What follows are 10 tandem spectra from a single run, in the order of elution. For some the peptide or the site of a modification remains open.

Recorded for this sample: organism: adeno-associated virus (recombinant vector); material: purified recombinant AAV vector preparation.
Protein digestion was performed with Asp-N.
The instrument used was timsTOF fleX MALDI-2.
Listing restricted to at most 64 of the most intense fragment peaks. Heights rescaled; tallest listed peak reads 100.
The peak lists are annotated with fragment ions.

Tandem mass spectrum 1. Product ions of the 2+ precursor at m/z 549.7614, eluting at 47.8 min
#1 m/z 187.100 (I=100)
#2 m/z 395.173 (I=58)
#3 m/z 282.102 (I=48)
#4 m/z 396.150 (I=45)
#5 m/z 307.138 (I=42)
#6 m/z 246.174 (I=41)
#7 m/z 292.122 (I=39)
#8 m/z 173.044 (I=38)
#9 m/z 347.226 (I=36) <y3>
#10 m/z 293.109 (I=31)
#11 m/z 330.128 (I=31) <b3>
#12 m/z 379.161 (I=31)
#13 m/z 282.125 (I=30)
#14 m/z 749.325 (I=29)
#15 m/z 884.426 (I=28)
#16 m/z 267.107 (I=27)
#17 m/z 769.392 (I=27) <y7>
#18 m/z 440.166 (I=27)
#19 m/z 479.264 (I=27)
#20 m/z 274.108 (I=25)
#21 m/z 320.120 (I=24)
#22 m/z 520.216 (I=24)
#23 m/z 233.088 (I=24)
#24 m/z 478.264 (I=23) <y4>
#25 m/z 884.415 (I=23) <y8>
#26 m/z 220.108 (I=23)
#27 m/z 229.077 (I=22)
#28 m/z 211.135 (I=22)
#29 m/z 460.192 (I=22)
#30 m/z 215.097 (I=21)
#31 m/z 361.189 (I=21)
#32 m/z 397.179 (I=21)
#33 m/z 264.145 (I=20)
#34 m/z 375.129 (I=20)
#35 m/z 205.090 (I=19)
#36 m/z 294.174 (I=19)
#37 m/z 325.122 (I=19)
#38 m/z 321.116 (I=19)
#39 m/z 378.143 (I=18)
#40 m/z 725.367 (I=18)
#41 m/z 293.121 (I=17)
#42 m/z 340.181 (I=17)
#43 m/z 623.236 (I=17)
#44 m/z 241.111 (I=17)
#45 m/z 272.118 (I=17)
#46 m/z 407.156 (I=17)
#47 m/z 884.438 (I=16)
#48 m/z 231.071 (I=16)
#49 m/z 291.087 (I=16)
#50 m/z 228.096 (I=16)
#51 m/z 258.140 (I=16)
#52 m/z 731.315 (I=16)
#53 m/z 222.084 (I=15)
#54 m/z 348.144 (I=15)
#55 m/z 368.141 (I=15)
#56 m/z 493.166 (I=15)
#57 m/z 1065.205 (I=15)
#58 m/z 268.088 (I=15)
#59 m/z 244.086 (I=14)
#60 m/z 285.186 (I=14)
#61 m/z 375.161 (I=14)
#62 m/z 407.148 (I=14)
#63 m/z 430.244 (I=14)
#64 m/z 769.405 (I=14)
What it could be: {"DVDGAYMTKV": "90%"}

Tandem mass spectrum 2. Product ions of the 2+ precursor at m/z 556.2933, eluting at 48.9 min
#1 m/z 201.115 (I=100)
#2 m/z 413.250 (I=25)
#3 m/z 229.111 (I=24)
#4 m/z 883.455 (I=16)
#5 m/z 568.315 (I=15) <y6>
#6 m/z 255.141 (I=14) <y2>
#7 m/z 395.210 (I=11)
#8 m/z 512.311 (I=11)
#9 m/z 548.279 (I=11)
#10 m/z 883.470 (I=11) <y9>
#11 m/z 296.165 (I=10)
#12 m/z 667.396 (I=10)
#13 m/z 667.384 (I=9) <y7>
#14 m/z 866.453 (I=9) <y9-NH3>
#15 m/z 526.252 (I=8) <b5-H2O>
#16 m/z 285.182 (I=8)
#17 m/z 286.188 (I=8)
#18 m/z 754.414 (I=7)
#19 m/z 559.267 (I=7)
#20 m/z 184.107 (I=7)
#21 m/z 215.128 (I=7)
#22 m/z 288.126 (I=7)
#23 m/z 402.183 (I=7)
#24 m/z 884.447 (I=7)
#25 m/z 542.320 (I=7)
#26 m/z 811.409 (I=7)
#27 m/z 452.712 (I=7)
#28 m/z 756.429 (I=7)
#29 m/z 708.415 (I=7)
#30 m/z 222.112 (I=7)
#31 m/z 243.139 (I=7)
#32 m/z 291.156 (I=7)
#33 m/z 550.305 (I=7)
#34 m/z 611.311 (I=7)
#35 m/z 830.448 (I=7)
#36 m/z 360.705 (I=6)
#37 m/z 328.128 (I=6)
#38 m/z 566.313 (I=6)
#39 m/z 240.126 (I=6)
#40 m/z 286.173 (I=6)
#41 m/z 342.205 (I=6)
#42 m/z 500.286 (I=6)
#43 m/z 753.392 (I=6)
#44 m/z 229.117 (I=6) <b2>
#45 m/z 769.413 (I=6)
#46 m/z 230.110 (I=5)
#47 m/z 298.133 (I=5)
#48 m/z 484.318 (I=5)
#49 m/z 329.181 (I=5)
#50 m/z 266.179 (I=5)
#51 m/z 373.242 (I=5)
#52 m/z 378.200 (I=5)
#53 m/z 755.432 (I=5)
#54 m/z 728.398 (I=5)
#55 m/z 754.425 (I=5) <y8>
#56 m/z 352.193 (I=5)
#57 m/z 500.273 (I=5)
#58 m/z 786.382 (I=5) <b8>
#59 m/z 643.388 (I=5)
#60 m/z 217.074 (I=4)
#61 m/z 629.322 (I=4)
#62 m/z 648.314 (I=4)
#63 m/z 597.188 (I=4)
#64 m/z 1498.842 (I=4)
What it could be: {"DLESVGKGAVH": "90%"}

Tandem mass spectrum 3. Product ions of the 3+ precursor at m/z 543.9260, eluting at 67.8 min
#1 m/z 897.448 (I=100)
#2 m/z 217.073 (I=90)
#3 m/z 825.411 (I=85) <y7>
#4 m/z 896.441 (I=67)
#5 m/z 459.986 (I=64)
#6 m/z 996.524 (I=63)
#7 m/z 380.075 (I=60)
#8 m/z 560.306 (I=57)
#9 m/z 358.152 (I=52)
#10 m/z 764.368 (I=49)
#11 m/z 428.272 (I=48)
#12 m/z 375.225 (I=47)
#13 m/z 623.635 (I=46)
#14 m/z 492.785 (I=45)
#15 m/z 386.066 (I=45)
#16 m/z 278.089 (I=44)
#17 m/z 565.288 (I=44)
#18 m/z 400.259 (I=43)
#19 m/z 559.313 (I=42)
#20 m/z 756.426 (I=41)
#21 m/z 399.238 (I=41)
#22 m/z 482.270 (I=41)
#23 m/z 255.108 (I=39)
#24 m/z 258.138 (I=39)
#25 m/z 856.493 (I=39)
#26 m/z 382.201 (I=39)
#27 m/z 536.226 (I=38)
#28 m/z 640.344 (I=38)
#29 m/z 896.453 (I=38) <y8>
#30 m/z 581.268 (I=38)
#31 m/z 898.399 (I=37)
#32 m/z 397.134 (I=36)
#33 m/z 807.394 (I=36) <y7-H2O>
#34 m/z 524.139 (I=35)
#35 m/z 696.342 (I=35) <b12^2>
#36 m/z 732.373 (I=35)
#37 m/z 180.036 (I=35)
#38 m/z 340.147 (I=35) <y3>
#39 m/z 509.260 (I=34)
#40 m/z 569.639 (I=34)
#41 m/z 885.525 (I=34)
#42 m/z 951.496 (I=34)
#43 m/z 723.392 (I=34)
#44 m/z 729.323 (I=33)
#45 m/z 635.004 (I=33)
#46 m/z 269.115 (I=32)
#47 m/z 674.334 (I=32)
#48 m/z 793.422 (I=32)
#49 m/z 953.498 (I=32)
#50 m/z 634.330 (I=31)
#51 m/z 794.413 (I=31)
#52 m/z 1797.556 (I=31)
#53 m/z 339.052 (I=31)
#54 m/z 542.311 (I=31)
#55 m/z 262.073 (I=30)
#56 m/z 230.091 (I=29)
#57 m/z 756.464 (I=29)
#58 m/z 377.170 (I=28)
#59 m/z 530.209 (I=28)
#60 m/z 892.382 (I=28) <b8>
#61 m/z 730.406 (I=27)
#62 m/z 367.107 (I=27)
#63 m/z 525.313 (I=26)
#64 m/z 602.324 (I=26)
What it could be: {"DELC[+45.9877]KVASLRETYG": "90%"}

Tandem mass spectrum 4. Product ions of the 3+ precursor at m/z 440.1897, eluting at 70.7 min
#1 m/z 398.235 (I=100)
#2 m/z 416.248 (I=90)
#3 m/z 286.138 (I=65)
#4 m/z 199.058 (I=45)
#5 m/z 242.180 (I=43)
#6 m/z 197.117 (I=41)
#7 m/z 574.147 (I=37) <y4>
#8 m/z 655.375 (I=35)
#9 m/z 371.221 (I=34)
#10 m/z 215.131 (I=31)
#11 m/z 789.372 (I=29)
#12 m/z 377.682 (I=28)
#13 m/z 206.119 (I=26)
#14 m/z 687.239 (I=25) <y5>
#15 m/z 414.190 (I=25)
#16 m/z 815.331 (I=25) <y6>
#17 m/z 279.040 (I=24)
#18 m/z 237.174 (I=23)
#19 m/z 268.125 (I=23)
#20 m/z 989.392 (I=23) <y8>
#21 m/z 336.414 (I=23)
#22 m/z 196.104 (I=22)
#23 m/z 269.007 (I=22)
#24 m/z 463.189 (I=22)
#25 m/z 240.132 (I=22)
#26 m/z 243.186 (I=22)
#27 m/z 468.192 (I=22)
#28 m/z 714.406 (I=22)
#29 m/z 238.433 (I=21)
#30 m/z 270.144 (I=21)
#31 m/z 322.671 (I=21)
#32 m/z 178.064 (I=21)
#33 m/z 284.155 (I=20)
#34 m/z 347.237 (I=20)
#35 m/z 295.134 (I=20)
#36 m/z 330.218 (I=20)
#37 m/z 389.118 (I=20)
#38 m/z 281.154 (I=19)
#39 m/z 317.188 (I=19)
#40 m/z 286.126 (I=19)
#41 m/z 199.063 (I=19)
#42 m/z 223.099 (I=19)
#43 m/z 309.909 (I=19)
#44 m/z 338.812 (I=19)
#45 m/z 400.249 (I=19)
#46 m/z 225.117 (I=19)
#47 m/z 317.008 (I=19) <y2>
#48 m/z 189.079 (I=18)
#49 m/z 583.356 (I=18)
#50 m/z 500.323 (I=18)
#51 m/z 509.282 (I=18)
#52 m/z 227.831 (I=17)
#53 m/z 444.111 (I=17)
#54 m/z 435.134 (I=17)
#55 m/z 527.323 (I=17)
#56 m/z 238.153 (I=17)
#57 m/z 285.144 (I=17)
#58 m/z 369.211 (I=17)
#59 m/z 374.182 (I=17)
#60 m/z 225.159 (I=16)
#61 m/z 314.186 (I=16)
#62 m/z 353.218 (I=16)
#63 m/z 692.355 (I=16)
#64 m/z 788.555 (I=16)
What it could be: {"DTISSKLKEC[+45.9877]C[+45.9877]": "90%"}

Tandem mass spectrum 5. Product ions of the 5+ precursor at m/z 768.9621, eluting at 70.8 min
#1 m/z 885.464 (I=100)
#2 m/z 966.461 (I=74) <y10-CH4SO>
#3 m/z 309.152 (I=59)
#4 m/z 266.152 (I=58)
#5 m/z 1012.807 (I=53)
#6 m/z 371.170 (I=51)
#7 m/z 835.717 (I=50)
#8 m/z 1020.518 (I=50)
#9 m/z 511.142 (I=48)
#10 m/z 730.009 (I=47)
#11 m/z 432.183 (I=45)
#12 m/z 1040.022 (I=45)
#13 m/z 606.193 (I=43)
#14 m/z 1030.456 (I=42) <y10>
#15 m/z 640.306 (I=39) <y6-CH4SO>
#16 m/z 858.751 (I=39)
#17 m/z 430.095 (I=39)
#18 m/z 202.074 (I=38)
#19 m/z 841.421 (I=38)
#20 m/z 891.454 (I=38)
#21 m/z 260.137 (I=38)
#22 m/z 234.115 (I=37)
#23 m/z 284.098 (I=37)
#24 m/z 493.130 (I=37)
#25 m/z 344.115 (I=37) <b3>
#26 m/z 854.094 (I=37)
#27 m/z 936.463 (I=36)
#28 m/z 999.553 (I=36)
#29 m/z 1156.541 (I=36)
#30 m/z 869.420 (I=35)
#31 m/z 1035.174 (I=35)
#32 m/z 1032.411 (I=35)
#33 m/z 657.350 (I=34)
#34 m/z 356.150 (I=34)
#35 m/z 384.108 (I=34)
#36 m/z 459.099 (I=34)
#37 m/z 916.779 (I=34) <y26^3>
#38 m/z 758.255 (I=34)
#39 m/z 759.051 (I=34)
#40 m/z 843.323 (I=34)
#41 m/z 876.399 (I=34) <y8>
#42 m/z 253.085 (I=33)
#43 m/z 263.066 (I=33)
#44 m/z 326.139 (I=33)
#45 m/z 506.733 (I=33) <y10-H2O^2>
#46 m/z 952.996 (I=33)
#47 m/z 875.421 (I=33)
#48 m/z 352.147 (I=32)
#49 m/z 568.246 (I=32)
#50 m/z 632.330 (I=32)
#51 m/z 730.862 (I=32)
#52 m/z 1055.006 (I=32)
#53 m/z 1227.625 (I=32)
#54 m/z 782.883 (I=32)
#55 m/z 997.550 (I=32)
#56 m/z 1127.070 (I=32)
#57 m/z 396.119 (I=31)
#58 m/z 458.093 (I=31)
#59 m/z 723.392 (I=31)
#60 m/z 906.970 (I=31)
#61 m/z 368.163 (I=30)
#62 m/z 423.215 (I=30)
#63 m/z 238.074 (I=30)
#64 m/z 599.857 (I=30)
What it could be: {"DNNNSNFTWTGASKYNLNGRESIINPGTAM(+15.99)ASHKD": "55%"}

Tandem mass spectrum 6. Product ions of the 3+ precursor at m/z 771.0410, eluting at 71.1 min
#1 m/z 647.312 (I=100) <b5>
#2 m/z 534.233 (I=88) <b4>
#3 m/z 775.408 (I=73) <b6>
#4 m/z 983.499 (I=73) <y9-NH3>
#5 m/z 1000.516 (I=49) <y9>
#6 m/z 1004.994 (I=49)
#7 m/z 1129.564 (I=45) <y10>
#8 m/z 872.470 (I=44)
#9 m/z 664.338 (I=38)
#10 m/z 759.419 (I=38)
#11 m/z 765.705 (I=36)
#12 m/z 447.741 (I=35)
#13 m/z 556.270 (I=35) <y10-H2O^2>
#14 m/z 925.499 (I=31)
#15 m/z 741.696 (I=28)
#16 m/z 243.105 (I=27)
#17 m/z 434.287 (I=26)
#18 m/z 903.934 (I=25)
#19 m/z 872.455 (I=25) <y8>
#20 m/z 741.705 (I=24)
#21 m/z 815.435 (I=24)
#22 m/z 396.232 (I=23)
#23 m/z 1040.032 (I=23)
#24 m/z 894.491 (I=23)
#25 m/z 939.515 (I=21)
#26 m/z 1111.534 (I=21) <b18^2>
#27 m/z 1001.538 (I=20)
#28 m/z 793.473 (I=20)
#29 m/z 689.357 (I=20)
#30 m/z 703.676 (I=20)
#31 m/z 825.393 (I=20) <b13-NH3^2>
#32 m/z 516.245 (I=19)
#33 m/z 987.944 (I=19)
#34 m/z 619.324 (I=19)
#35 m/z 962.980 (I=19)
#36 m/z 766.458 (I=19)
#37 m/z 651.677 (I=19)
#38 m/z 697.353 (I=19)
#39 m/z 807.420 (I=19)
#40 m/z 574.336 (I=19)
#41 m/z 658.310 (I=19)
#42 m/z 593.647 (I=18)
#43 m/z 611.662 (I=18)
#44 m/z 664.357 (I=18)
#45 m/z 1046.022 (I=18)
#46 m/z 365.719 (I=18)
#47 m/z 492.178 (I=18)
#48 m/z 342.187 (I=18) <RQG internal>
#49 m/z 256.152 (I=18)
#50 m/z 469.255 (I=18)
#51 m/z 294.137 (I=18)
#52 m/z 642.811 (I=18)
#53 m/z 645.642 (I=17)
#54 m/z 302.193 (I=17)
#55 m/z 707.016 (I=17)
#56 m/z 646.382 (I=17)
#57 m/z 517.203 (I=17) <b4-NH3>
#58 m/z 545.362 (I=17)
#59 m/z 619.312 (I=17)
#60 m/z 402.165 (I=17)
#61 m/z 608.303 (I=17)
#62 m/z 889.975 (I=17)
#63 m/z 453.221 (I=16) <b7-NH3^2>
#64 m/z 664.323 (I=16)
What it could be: {"DDFRIKFEMEQNLRQGVDA": "90%"}

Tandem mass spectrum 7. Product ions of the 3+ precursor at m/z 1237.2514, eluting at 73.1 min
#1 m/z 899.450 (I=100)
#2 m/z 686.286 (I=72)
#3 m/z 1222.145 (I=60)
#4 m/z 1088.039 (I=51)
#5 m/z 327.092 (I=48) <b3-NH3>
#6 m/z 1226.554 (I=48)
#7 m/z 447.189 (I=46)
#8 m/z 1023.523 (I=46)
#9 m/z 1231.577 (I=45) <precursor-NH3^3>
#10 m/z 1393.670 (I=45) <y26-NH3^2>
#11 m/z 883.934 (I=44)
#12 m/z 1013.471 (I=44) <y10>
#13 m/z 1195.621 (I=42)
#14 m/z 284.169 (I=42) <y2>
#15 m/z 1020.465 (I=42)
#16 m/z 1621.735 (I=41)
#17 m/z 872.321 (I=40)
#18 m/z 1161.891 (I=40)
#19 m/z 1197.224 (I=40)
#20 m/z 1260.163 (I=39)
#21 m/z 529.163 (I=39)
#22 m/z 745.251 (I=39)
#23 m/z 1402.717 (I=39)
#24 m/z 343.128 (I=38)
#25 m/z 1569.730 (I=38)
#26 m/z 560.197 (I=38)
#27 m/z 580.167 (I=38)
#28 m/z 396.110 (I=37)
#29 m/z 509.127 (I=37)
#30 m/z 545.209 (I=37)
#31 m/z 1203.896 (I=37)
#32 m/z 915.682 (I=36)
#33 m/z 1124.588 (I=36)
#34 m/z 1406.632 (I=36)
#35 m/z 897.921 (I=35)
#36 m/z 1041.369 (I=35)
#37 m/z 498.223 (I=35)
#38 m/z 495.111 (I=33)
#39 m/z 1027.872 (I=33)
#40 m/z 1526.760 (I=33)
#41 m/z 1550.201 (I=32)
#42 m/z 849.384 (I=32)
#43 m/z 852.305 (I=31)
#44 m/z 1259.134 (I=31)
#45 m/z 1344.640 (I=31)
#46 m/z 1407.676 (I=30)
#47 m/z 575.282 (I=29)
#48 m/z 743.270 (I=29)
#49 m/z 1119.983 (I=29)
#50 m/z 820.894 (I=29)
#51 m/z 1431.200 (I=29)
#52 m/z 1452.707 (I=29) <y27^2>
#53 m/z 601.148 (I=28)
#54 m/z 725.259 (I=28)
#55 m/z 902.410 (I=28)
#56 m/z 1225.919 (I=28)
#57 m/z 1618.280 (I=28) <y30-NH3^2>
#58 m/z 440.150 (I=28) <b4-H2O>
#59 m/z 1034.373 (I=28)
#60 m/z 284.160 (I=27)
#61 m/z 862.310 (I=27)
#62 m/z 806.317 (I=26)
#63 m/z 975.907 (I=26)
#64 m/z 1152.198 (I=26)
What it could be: {"DNNNSNFTWTGASKYNLNGRESIINPGTAMASHK": "60%"}

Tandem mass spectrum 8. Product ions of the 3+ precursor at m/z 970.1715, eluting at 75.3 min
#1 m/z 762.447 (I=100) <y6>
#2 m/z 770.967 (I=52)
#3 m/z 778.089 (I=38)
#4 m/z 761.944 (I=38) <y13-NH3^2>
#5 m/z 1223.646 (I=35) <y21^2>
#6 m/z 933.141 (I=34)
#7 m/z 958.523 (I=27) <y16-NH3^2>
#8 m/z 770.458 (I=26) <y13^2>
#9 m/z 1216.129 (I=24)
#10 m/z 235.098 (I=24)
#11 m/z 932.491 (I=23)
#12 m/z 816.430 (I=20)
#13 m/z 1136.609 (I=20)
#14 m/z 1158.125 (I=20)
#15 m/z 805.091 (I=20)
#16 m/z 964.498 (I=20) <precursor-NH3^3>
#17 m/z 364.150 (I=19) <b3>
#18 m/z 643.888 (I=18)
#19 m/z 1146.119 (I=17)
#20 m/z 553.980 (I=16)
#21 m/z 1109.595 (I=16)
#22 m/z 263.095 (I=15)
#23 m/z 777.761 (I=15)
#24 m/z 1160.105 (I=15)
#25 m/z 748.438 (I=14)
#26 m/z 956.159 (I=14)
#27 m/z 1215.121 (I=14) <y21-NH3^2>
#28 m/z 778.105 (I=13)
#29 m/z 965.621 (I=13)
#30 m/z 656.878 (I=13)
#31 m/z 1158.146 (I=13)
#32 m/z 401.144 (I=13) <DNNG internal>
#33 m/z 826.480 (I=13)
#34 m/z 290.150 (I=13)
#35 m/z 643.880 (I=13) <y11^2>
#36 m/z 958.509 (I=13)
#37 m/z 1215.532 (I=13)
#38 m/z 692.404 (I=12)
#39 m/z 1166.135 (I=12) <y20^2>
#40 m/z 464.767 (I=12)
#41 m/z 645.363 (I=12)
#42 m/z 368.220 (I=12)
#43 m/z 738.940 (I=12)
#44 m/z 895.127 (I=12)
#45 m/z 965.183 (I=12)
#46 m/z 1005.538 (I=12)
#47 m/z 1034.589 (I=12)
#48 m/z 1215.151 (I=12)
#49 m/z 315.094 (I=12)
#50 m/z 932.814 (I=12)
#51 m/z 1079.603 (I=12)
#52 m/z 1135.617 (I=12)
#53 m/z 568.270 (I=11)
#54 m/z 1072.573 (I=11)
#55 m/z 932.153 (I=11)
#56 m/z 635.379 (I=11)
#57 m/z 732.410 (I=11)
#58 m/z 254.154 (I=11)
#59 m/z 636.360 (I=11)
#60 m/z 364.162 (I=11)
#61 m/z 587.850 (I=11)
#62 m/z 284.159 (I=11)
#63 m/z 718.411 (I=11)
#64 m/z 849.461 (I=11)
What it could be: {"DFTVDNNGLYTEPRPIGTRYLTRPL": "90%"}

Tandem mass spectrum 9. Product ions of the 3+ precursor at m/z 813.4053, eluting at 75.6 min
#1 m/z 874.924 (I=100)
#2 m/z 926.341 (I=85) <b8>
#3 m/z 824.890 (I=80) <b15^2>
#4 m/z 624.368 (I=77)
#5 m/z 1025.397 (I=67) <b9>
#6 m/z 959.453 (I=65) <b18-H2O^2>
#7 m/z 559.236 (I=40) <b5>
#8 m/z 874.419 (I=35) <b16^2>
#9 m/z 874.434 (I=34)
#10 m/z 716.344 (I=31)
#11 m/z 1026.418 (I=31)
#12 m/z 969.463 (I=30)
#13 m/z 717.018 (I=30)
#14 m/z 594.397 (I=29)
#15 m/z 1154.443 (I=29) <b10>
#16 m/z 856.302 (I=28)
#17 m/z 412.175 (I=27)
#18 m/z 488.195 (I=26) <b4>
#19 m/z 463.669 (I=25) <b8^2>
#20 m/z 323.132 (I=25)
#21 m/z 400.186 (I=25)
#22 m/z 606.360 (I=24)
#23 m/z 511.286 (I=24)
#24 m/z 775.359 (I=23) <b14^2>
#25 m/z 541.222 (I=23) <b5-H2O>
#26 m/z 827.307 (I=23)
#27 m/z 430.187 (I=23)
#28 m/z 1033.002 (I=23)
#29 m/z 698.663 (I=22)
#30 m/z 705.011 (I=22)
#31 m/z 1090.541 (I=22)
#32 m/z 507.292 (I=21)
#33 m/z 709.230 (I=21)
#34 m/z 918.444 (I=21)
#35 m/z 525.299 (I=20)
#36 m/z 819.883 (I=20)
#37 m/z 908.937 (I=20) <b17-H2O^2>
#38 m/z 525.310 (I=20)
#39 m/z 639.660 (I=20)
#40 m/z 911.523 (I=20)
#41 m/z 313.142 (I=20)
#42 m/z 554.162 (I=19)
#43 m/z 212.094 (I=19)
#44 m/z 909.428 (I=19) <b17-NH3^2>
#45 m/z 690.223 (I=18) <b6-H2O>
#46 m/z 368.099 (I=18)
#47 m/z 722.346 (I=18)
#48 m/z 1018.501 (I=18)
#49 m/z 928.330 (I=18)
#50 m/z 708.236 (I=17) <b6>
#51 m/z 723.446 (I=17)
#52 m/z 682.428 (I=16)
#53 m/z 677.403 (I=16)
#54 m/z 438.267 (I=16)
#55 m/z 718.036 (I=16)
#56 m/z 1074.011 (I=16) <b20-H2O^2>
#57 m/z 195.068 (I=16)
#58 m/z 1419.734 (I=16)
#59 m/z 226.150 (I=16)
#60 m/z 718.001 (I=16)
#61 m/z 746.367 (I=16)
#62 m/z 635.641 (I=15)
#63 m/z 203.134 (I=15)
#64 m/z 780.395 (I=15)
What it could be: {"DDKEAC[+45.9877]FAVEGPKLVVSTQTALA": "90%"}

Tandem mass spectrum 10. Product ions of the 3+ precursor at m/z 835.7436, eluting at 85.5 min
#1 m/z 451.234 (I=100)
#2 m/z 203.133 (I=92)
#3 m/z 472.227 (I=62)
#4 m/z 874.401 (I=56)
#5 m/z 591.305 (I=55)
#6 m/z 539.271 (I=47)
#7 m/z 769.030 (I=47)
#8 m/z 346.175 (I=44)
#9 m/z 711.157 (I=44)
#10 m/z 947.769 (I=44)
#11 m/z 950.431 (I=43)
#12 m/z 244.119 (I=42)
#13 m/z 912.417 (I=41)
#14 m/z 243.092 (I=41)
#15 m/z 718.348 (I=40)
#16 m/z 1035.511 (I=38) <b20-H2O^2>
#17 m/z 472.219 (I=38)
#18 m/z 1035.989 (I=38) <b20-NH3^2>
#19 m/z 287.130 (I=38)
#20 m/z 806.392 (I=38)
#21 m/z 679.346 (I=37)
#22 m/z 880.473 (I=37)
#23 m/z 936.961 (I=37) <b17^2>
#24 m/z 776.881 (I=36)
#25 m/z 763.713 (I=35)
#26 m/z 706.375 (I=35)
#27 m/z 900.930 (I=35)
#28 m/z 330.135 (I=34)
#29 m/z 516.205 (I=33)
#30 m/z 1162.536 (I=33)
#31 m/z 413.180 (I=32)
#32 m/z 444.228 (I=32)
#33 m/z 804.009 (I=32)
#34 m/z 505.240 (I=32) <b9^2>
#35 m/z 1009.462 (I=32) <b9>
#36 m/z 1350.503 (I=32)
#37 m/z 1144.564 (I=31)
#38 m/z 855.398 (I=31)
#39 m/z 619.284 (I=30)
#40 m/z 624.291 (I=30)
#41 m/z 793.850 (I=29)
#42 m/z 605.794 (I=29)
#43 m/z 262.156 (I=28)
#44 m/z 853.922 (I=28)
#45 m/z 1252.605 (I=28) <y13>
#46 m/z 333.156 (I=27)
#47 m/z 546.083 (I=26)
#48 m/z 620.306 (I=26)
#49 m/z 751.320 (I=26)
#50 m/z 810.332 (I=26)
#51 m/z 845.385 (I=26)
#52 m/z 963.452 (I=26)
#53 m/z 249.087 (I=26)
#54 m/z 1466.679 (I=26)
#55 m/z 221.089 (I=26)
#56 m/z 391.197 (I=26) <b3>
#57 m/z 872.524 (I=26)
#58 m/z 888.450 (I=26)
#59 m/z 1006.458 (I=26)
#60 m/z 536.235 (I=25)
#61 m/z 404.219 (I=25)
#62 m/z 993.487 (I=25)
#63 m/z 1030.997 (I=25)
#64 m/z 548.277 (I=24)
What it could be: {"DKFFPMSGVMIFGKESAGASNTAL": "60%"}